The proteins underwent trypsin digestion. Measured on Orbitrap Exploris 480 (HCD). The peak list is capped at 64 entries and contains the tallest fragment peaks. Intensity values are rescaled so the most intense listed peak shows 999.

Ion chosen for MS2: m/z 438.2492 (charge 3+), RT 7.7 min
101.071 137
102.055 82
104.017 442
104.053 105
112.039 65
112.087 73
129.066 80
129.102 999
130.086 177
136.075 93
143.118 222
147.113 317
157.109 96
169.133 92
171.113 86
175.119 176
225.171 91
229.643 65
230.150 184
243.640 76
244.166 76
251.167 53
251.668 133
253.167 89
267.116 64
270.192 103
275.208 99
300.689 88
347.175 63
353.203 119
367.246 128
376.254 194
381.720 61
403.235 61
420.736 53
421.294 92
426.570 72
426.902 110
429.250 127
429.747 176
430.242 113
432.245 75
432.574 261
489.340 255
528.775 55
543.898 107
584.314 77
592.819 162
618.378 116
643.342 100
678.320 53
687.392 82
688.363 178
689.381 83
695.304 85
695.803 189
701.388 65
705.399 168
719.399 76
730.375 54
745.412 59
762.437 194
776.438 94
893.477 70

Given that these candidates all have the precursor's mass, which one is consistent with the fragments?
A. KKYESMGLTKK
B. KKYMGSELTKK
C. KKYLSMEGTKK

B. Count of matched b and y ions: 8 for A, 11 for B and 7 for C.

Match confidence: almost certain, 99%
Ion assignments: 102.055 immonium E | 104.053 immonium M | 129.102 b2^2 | 130.086 y1-NH3 | 136.075 immonium Y | 147.113 y1 | 230.150 int TK | 275.208 y2 | 300.689 y5-H2O^2 | 376.254 y3 | 381.720 y7^2 | 403.235 b3-NH3 | 432.245 prec-H2O^3 | 432.574 prec-NH3^3 | 489.340 y4 | 528.775 y9^2 | 584.314 y10-NH3^2 | 592.819 y10^2 | 618.378 y5 | 678.320 b6-NH3 | 745.412 y7-NH3 | 762.437 y7 | 893.477 y8